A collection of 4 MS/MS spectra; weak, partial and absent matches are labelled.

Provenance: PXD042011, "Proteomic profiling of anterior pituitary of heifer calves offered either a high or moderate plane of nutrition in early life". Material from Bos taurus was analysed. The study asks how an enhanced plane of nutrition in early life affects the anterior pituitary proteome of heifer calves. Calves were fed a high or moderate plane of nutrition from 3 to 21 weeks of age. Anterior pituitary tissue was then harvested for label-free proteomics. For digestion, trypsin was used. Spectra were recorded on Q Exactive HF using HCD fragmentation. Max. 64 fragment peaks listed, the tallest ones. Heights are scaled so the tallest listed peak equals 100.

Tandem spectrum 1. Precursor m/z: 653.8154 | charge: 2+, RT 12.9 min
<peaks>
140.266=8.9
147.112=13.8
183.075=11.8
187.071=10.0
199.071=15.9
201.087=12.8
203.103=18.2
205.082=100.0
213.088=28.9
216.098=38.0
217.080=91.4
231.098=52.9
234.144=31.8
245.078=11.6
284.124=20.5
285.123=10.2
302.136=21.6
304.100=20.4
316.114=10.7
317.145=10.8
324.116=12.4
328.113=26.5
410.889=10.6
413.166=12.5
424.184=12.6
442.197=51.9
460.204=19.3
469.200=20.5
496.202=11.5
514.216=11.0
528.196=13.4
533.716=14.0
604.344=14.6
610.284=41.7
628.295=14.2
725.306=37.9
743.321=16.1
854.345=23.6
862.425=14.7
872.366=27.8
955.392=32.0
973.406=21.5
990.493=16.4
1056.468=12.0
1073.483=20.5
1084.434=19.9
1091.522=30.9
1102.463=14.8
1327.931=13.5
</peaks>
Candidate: SQTQEEVRDSK
Posterior probability: 0.99
Intensity explained: 19%
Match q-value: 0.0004
From protein: Secretogranin-2 (SCG2, P20616)
Order taken from the database: S1-Q2, V7-D9
Peak annotations:
147.112: y1
199.071: b2-NH3
216.098: b2
234.144: y2
317.145: b3
604.344: y5
862.425: y7
990.493: y8
1056.468: b9-NH3
1073.483: b9
1091.522: y9

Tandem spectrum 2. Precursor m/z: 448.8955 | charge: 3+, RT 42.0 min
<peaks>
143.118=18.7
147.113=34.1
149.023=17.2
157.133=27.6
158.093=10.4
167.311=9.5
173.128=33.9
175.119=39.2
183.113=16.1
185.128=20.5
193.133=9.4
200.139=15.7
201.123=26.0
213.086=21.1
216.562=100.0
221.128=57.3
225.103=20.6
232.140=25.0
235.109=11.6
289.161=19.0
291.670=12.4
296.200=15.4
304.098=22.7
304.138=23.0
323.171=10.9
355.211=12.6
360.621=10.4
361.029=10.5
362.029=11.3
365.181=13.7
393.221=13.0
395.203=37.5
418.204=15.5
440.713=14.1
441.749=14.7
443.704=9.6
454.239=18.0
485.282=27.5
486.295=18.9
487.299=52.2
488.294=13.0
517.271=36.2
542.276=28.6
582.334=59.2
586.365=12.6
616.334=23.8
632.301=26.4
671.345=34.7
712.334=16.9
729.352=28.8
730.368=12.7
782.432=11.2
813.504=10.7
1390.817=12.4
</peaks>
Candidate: KAVWMPDVENR
Posterior probability: 0.99
Intensity explained: 24%
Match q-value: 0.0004
From protein: Secretogranin-2 (SCG2, P20616)
Order taken from the database: K1-A2, V3-W4
Peak annotations:
158.093: y1-NH3
175.119: y1
183.113: b2-NH3
200.139: b2
289.161: y2
365.181: y6 2+
418.204: y3
485.282: b4
517.271: y4
616.334: b5
632.301: y5
712.334: y6-NH3
729.352: y6

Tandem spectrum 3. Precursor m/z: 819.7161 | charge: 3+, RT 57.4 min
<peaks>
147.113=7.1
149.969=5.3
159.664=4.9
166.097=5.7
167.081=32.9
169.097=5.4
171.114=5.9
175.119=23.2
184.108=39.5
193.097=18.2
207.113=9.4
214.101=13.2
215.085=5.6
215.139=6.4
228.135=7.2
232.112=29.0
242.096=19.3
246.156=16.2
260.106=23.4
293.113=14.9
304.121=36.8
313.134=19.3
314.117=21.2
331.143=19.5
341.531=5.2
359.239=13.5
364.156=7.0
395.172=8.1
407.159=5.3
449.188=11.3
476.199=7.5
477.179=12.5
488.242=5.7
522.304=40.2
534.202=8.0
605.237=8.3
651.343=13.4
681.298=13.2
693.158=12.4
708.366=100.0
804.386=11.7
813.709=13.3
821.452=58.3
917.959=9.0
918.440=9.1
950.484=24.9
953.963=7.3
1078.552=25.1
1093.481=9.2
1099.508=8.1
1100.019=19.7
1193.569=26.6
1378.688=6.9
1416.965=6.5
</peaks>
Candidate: QMAYENLNDK(+57.02)DQELGEYLAR
Posterior probability: 0.80
Other candidates: QMAYENLND(+57.02)KDQELGEYLAR - 0.05
The fragments leave the site open.
From protein: Secretogranin-2 (SCG2, P20616)
Peak annotations, taking the likeliest candidate:
171.114: int(LG)
175.119: y1
228.135: int(NL)
232.112: a2
242.096: b2-H2O
246.156: y2
260.106: b2
293.113: int(YE)
313.134: b3-H2O
314.117: b3-NH3
331.143: b3
359.239: y3
407.159: int(YEN)
476.199: b4-H2O
477.179: b4-NH3
522.304: y4
605.237: b5-H2O
651.343: y5
681.298: b11-H2O 2+
708.366: y6
804.386: y13 2+
813.709: precursor-H2O 3+
821.452: y7
917.959: y15 2+
950.484: y8
1078.552: y9
1099.508: y18 2+
1100.019: y18 2+ isotope
1193.569: y10
1378.688: y11

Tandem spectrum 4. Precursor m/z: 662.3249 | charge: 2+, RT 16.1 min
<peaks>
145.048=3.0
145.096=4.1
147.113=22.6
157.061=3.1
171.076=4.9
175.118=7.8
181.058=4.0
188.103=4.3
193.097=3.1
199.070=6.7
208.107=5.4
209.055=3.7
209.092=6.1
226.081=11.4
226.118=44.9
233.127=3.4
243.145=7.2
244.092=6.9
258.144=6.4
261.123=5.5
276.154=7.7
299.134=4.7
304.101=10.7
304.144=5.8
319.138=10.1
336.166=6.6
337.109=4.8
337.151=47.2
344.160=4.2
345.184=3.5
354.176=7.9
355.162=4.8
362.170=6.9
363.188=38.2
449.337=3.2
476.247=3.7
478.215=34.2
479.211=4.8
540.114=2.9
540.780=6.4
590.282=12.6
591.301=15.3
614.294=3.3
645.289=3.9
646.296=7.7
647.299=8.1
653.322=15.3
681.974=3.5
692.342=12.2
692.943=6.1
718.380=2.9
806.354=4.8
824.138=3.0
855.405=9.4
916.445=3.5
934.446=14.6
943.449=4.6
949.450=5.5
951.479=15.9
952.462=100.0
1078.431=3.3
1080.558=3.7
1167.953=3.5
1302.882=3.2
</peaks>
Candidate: ENKPYTLN(+0.98)SEK
Posterior probability: 0.99
Intensity explained: 57%
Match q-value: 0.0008
From protein: Secretogranin-2 (SCG2, P20616)
Order taken from the database: E1-N2
Peak annotations:
147.113: y1
226.081: b2-H2O
233.127: int(PY-CO)
243.145: int(NK)
244.092: b2
258.144: y2-H2O
261.123: int(PY)
276.154: y2
344.160: int(PYT-H2O)
345.184: y3-H2O
354.176: b3-H2O
355.162: b3-NH3
362.170: int(PYT)
363.188: y3
478.215: y4
540.780: y9 2+
590.282: int(PYTLN(+0.98))
591.301: y5
614.294: b5-H2O
653.322: precursor-H2O 2+
692.342: y6
855.405: y7
934.446: y8-H2O
943.449: b8-H2O
952.462: y8
1080.558: y9